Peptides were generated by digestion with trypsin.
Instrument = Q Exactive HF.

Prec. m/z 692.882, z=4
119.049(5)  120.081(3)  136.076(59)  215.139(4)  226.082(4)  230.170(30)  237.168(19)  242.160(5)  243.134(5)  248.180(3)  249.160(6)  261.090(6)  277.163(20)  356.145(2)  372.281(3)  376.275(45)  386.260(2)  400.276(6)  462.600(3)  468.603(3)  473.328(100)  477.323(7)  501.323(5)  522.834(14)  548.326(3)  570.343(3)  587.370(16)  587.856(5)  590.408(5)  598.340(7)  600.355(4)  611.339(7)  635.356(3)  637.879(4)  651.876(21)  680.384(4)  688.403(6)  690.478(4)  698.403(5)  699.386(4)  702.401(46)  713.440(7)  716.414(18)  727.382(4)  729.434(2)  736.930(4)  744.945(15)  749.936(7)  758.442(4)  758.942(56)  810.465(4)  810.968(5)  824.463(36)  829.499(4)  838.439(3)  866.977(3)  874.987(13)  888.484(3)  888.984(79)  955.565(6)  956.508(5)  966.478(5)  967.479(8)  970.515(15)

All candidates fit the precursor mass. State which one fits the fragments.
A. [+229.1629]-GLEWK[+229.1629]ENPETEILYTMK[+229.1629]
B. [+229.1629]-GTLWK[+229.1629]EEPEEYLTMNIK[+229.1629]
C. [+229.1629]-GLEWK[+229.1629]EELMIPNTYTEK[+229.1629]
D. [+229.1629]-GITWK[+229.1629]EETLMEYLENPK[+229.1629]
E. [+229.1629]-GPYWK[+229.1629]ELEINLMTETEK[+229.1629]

D
Matched b and y ions: 3 for A, 5 for B, 2 for C, 15 for D and 2 for E.

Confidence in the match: high, 99%
Fragment annotation: Y immonium at 136.076 | internal IT at 215.139 | tag ion at 230.170 | y2²⁺ at 237.168 | internal LE at 243.134 | internal ME at 261.090 | a2 at 372.281 | y1 at 376.275 | b2 at 400.276 | y2 at 473.328 | b3 at 501.323 | b5²⁺ at 522.834 | y3-NH3 at 570.343 | y3 at 587.370 | b7²⁺ at 651.876 | y4-H2O at 698.403 | y4-NH3 at 699.386 | b8²⁺ at 702.401 | y4 at 716.414 | b9-H2O²⁺ at 749.936 | b9²⁺ at 758.942 | b10²⁺ at 824.463 | y5 at 829.499 | b11²⁺ at 888.984 | b12²⁺ at 970.515
Likely co-fragmented peptide: [+229.1629]-VAAEILEIADTSSGDK[+229.1629] (3+, m/z 693.05): y3 at 548.326 | b4 at 600.355 | y4 at 635.356 | b5 at 713.440 | b7 at 955.565